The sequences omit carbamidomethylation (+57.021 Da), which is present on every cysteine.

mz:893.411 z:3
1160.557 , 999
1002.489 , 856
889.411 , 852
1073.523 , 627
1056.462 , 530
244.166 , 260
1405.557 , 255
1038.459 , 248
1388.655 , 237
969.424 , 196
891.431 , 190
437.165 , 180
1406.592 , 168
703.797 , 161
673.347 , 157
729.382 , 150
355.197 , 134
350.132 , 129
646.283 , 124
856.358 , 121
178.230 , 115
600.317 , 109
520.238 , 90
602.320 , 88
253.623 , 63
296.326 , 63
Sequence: KFM[Oxidation]M[Oxidation]GDNISYADLSAICEIDQPK [0.90]
Theoretical neutral mass: 2677.2074 Da
Backbone bonds with an ion: 10 of 22
Residues whose order the peaks leave open: K1-I8, Y10-A11, E18-Q21, P22-K23
Assigned peaks: 244.166 = y2, 729.382 = y6, 889.411 = y7, 1002.489 = y8, 1073.523 = y9, 1160.557 = y10, 1388.655 = y12, 969.424 = b8, 1056.462 = b9, 1405.557 = b12, 355.197 = y3-NH3, 350.132 = int(YAD), 437.165 = int(SYAD)

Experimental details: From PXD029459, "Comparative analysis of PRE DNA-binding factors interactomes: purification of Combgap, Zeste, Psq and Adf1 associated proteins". The origin of the sample is Drosophila melanogaster. The sample: strain: S2 cells; material: nuclear extract; extract: immunoprecipitation eluate. Protease for the digest: trypsin. For these measurements the instrument was Orbitrap Fusion Lumos.